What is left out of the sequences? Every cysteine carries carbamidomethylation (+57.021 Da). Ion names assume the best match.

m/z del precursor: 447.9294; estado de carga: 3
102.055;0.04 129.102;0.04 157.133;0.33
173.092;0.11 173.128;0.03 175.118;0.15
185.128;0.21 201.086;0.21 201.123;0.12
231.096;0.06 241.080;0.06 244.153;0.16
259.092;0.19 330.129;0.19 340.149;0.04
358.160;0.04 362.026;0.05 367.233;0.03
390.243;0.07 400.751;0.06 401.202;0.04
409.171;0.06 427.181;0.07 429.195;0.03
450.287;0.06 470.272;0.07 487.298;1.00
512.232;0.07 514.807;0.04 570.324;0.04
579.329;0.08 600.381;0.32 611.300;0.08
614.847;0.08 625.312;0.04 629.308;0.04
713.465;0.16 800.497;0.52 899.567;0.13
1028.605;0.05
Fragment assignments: immonium E = 102.055 | a2 = 157.133 | int. AE-CO = 173.092 | int. SI-CO = 173.128 | y1 = 175.118 | b2 = 185.128 | int. AE = 201.086 | int. SI = 201.123 | int. EE-CO = 231.096 | int. EE-H2O = 241.080 | y4 2+ = 244.153 | int. EE = 259.092 | int. AEE = 330.129 | int. EEV-H2O = 340.149 | int. EEV = 358.160 | y3 = 390.243 | y7 2+ = 400.751 | int. AEEV = 429.195 | y8 2+ = 450.287 | y4-NH3 = 470.272 | y4 = 487.298 | y9 2+ = 514.807 | y10-H2O 2+ = 570.324 | y10 2+ = 579.329 | y5 = 600.381 | b6-H2O = 611.300 | y11 2+ = 614.847 | b6 = 629.308 | y6 = 713.465 | y7 = 800.497 | y8 = 899.567 | y9 = 1028.605
Match: IAEEVSIIPSKR, probability 99%
Modifications: none
Formula: C59H104N16O19
Mass error: +0.0 ppm
Matched intensity: 93%
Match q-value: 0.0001
Protein: 40S ribosomal protein S17 (AXG93_700s1060, A0A176WPF4)

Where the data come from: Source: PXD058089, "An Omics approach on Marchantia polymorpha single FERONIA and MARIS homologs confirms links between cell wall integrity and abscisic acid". Organism of origin: Marchantia polymorpha. Sample details: run type: fraction series; material: thallus with rhizoids; pooled conditions: Tak-1, Tak-2, Mpfer-1, Mpmri-1; extract: strong cation exchange fractionation; fraction: SCX fraction 7. Digestion protease: trypsin. Fragment spectra were generated by HCD and measured on Q Exactive Plus.